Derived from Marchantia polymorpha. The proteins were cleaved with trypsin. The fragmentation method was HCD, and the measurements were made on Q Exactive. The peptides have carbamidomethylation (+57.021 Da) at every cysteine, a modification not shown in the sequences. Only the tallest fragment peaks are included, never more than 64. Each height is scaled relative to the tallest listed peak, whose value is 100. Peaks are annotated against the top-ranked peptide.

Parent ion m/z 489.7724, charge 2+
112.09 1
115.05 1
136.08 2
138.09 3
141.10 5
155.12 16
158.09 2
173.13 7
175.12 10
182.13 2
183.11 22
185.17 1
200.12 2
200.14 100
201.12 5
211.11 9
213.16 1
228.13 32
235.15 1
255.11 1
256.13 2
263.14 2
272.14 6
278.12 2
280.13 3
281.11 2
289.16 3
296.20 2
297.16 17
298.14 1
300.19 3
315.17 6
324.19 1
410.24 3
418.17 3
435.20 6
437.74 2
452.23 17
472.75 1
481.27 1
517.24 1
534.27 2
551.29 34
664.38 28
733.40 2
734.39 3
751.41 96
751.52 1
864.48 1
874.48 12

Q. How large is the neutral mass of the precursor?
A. 977.530 Da, obtained as 2 × (m/z − 1.00728).

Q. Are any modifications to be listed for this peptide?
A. No, none to report.

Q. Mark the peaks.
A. 175.12 is y1 +R, 289.16 is y2 +N, 452.23 is y3 +Y, 551.29 is y4 +V, 664.38 is y5 +I, 751.41 is y6 +S, 228.13 is b2 +NL, 315.17 is b3 +S, 158.09 is y1-NH3, 272.14 is y2-NH3, 435.20 is y3-NH3, 534.27 is y4-NH3, 733.40 is y6-H2O, 734.39 is y6-NH3, 211.11 is b2-NH3, 297.16 is b3-H2O, 298.14 is b3-NH3, 410.24 is b4-H2O, 200.14 is a2, 173.13 is int(LS-CO), 183.11 is int(LS-H2O), 185.17 is int(IV-CO), 201.12 is int(LS), 213.16 is int(IV), 235.15 is int(VY-CO), 263.14 is int(VY), 278.12 is int(YN), 300.19 is int(SIV), 112.09 is R-NH3 immonium, 136.08 is Y immonium

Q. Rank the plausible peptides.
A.
1. NLSIVYNR (confidence 0.99)

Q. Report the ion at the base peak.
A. m/z 200.14 is labelled a2, which refers to the first 2 residues (NL), charge 1+, minus CO.